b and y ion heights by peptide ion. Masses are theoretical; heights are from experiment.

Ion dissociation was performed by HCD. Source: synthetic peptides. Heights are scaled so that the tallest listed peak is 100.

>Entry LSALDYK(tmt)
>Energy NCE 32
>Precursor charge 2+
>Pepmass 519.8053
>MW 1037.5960
mz,Intensity,ion
654.366,100,y3
539.339,74,y2
376.276,55,y1
767.450,29,y4
272.160,20,b3
201.123,18,b2
838.487,16,y5
925.519,8,y6
384.229,5,y4^2
385.245,3,b4
500.271,3,b5

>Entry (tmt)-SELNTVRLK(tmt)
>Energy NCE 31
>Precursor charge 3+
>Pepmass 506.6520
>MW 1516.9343
mz,Intensity,ion
489.360,100,y2
376.276,75,y1
515.298,75,b7^2
536.856,75,y7^2
673.372,75,b4
774.419,62,b5
446.245,50,b2
559.329,38,b3
372.768,25,y4^2
601.377,25,y8^2
571.840,12,b8^2

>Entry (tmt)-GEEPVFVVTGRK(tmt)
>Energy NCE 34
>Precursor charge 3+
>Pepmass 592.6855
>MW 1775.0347
mz,Intensity,ion
545.277,100,b3
741.398,92,b5
616.390,58,y9^2
376.276,38,y1
416.234,33,b2
1035.651,25,y7
1231.772,23,y9
789.514,21,y5
987.535,21,b7
642.330,20,b4
690.446,16,y4
680.911,14,y10^2
287.192,10,b1
700.890,10,b11^2
518.329,8,y7^2
589.398,7,y3
1134.720,7,y8
1086.603,6,b8
295.203,5,y3^2
345.727,5,y4^2
395.261,5,y5^2
745.432,5,y11^2
444.795,4,y6^2
1244.672,3,b10
567.863,2,y8^2
1360.815,2,y10
266.692,1,y2^2

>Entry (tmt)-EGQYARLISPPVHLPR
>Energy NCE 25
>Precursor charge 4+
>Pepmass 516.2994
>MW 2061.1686
mz,Intensity,ion
624.351,100,b9^2
522.315,60,y4
770.938,42,b12^2
261.661,40,y4^2
385.256,29,y3
559.981,20,b13^3
272.172,16,y2
408.248,15,y7^2
621.383,13,y5
718.436,12,y6
580.835,9,b8^2
175.119,5,y1
524.293,5,b7^2
721.404,5,b11^2
467.751,4,b6^2
544.293,4,b3
597.675,3,b14^3
359.722,2,y6^2
451.764,2,y8^2
672.877,2,b10^2
815.489,2,y7
359.213,1,b1
508.306,1,y9^2

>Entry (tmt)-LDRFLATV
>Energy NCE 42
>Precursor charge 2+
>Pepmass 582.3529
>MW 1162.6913
mz,Intensity,ion
458.281,100,b2
219.134,97,y2
706.425,71,y6
437.771,60,b5^2
473.290,54,b6^2
343.254,51,b1
523.813,37,b7^2
381.229,31,b4^2
118.086,29,y1
874.535,23,b5
761.451,14,b4
821.452,14,y7
945.572,11,b6
290.171,9,y3
614.382,9,b3

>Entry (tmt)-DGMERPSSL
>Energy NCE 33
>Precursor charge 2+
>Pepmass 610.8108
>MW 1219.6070
mz,Intensity,ion
345.197,100,b1
876.424,89,y8
409.705,44,b5^2
403.219,22,y4
410.205,11,y7^2
545.263,11,b8^2
662.302,11,b4

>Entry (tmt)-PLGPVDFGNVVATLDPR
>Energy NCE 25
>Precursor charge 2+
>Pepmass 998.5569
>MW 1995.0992
mz,Intensity,ion
272.172,100,y2
1724.942,11,b15
808.477,9,b6
440.307,4,b2
497.328,4,b3
1188.637,4,y11
693.450,1,b5

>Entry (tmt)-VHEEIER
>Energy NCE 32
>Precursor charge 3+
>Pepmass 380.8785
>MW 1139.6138
mz,Intensity,ion
329.239,100,b1
175.119,96,y1
466.298,68,b2
546.288,60,y4
233.652,53,b2^2
417.246,52,y3
675.331,38,y5
304.162,37,y2
298.174,31,b3^2
362.695,19,b4^2
406.698,10,y6^2
724.383,6,b4

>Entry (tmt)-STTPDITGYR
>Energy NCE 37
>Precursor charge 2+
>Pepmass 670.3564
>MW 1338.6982
mz,Intensity,ion
609.336,100,y5
731.377,98,b5
175.119,39,y1
519.298,35,b3
821.415,30,y7
317.202,21,b1
418.250,17,b2
1002.531,15,b8
844.461,12,b6
1023.511,12,y9
945.509,9,b7
395.204,8,y3
496.251,8,y4
922.463,8,y8
338.182,5,y2
724.362,2,y6

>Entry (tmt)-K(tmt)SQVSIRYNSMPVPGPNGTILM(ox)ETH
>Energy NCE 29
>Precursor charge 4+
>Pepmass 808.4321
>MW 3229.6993
mz,Intensity,ion
975.056,100,b13^2
650.373,79,b13^3
641.808,70,y12^2
156.077,29,y1
617.350,27,b12^3
876.995,25,b11^2
584.999,19,b11^3
701.731,12,b15^3
1282.610,12,y12
564.771,11,y10^2
1052.093,10,b15^2
257.124,9,y2
925.522,9,b12^2
646.286,5,y5
386.167,4,y3
533.202,4,y4
811.475,4,b10^2
824.786,4,b19^3
917.440,4,y8
1128.535,4,y10
1185.557,4,y11
682.724,3,b14^3
759.371,3,y6
860.418,3,y7
862.481,3,b20^3
1025.884,3,b24^3
593.282,2,y11^2
772.096,2,b17^3
791.103,2,b18^3
1031.483,2,y9
401.763,1,b3^2
541.319,1,b10^3

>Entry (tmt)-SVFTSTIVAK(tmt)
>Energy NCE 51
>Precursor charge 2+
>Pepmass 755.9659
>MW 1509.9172
mz,Intensity,ion
317.202,100,b1
416.271,48,b2
563.339,29,b3
664.387,18,b4
376.276,17,y1
751.419,16,b5
447.313,15,y2
546.381,6,y3
852.466,5,b6
659.465,2,y4